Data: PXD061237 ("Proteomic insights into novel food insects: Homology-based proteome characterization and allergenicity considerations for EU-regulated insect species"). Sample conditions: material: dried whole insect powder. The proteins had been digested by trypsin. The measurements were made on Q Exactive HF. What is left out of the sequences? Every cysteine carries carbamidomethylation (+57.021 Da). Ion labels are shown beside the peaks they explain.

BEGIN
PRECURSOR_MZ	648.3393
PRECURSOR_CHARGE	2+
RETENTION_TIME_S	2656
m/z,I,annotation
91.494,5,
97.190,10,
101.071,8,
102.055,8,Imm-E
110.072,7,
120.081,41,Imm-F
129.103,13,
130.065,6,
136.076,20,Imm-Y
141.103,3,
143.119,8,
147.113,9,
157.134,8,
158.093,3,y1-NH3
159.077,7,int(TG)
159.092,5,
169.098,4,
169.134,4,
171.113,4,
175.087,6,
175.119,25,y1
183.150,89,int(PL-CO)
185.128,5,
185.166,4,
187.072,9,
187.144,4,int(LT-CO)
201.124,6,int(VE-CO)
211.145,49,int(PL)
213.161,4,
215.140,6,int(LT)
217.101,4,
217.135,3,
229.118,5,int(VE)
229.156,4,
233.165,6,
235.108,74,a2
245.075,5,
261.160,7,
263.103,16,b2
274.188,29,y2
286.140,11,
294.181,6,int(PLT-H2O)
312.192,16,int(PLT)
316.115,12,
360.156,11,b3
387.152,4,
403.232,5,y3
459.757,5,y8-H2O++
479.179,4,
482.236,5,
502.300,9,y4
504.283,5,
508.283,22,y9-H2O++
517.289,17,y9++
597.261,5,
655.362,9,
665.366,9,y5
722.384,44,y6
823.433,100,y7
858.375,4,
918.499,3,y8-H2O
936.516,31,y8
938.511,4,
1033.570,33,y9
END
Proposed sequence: DFPLTGYVEVR
Confidence: very high
Elemental formula: C60H90N14O18
Theoretical neutral mass: 1294.6558 Da
Error: +6.4 ppm
Backbone bonds with an ion: 9 of 10
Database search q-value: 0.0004
Source protein: NADH dehydrogenase [ubiquinone] iron-sulfur protein 3, mitochondrial (GEV33_013984, A0A8J6L5V3)
Position in protein: 483-493